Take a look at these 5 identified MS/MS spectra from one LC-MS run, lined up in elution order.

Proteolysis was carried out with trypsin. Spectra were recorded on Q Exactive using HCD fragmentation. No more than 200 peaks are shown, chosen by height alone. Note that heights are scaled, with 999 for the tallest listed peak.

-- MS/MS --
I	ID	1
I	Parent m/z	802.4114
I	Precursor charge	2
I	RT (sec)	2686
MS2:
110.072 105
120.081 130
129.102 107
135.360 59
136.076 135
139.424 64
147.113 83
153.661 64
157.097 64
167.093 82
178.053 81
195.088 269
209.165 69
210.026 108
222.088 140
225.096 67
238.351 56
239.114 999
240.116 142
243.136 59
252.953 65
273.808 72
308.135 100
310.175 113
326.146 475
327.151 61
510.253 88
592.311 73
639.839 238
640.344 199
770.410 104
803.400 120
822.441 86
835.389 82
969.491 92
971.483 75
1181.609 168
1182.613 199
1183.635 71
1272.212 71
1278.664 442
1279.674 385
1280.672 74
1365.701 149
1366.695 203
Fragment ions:
* 147.113 = y1 +K
* 310.175 = y2 +Y
* 971.483 = y8
* 1181.609 = y10 +PI
* 1278.664 = y11 +P
* 639.839 = y11++
* 1365.701 = y12 +S
* 239.114 = b2 +TH
* 326.146 = b3 +S
* 835.389 = b8
* 129.102 = y1-H2O
* 308.135 = b3-H2O
* 225.096 = internal HS
* 510.253 = internal PPISD
* 110.072 = H immonium
* 120.081 = F immonium
* 136.076 = Y immonium
* 240.116 = b2 isotope
* 327.151 = b3 isotope
* 640.344 = y11++ isotope
* 1182.613 = y10 isotope
* 1279.674 = y11 isotope
* 1280.672 = y11 2nd isotope
* 1366.695 = y12 isotope
Sequence: THSPPISDLQAFYK (0.99)

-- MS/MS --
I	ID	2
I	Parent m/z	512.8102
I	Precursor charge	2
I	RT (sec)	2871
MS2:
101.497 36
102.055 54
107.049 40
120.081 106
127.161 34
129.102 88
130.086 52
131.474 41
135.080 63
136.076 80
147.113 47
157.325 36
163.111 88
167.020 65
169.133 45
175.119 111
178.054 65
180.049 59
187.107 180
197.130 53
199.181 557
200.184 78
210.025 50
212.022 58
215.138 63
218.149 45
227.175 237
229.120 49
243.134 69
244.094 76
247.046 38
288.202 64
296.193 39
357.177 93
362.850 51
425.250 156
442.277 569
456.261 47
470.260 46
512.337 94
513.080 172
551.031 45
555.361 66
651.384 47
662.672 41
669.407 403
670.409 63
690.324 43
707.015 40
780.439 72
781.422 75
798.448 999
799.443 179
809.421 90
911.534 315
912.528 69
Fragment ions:
* 175.119 = y1 +R
* 288.202 = y2 +L
* 442.277 = y4 +PG
* 555.361 = y5 +L
* 669.407 = y6 +N
* 798.448 = y7 +E
* 911.534 = y8 +L
* 227.175 = b2 +IL
* 470.260 = b4 +EN
* 425.250 = y4-NH3
* 780.439 = y7-H2O
* 781.422 = y7-NH3
* 199.181 = a2
* 215.138 = internal LE-CO
* 243.134 = internal LE
* 244.094 = internal EN
* 357.177 = internal LEN
* 102.055 = E immonium
* 200.184 = a2 isotope
* 670.409 = y6 isotope
Sequence: ILENLPGLR (0.99)

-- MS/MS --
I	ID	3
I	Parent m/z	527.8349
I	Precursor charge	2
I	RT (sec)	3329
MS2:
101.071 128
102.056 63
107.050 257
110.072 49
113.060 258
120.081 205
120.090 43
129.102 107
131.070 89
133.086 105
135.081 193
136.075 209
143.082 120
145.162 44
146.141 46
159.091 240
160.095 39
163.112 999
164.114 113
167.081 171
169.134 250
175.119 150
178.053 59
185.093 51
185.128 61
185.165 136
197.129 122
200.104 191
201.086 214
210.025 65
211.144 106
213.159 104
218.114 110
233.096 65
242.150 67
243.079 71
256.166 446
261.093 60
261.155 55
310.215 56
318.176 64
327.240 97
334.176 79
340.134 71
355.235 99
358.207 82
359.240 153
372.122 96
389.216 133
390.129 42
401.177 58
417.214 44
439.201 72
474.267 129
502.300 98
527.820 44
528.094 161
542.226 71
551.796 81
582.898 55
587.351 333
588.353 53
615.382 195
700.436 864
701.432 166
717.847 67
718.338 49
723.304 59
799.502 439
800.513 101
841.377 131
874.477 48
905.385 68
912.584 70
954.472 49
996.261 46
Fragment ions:
* 175.119 = y1 +R
* 359.240 = y3 +AI
* 474.267 = y4 +D
* 587.351 = y5 +L
* 700.436 = y6 +I
* 799.502 = y7 +V
* 912.584 = y8 +L
* 143.082 = b2 +AA
* 256.166 = b3 +L
* 355.235 = b4 +V
* 327.240 = a4
* 588.353 = y5 isotope
* 701.432 = y6 isotope
Sequence: AALVILDAIR (0.99)

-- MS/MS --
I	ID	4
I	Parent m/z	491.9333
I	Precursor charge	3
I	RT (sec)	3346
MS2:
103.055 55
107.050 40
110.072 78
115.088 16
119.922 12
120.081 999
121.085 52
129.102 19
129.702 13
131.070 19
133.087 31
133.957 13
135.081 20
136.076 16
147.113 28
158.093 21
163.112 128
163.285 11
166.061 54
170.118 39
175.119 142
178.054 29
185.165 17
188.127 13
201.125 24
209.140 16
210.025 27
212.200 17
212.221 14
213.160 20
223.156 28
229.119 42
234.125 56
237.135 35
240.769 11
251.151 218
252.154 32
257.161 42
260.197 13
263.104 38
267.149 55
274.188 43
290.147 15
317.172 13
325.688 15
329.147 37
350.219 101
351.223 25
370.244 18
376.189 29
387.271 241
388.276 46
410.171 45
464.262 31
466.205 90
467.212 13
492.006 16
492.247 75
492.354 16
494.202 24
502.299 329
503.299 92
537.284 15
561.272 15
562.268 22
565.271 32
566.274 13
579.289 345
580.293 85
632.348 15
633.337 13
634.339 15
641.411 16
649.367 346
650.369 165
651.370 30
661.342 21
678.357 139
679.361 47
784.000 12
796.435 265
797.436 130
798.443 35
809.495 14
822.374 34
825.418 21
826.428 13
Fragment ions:
* 175.119 = y1 +R
* 274.188 = y2 +V
* 387.271 = y3 +L
* 502.299 = y4 +D
* 649.367 = y5 +F
* 796.435 = y6 +F
* 251.151 = b2 +IH
* 350.219 = b3 +V
* 464.262 = b4 +N
* 579.289 = b5 +D
* 290.147 = b5++
* 678.357 = b6 +V
* 825.418 = b7 +F
* 158.093 = y1-NH3
* 257.161 = y2-NH3
* 370.244 = y3-NH3
* 561.272 = b5-H2O
* 562.268 = b5-NH3
* 223.156 = a2
* 797.436 = a7
* 185.165 = internal LV-CO
* 201.125 = internal DL-CO
* 209.140 = internal HV-CO
* 213.160 = internal LV
* 229.119 = internal DL
* 237.135 = internal HV
* 263.104 = internal FD
* 329.147 = internal VND
* 376.189 = internal FDL
* 410.171 = internal FFD
* 466.205 = internal HVND
* 110.072 = H immonium
* 120.081 = F immonium
* 121.085 = F immonium isotope
* 252.154 = b2 isotope
* 351.223 = b3 isotope
* 388.276 = y3 isotope
* 467.212 = internal HVND isotope
* 503.299 = y4 isotope
* 580.293 = b5 isotope
* 650.369 = y5 isotope
* 651.370 = y5 2nd isotope
* 679.361 = b6 isotope
* 798.443 = a7 isotope
* 826.428 = b7 isotope
Sequence: IHVNDVFFDLVR (0.99)

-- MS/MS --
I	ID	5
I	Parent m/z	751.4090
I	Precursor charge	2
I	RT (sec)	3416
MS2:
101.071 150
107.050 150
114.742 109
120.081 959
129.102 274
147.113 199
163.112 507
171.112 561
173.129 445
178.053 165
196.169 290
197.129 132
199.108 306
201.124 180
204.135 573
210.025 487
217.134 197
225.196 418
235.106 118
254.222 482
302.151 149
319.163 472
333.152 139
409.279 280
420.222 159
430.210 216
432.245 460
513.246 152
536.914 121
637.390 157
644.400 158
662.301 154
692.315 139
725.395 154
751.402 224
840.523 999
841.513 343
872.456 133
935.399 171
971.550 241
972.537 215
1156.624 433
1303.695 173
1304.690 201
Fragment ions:
* 147.113 = y1 +K
* 204.135 = y2 +G
* 319.163 = y3 +D
* 432.245 = y4 +I
* 644.400 = y6 +LV
* 840.523 = y8 +PV
* 971.550 = y9 +M
* 1156.624 = y11 +GQ
* 1303.695 = y12 +F
* 199.108 = b2 +TP
* 662.301 = b6
* 129.102 = y1-H2O
* 513.246 = b5-H2O
* 171.112 = a2
* 197.129 = internal PV
* 302.151 = internal PFG
* 409.279 = internal PVLV
* 430.210 = internal PFGQ
* 637.390 = internal PVLVID
* 101.071 = Q immonium
* 120.081 = F immonium
* 1304.690 = y12 isotope
Sequence: TPFGQMPVLVIDGK (0.99)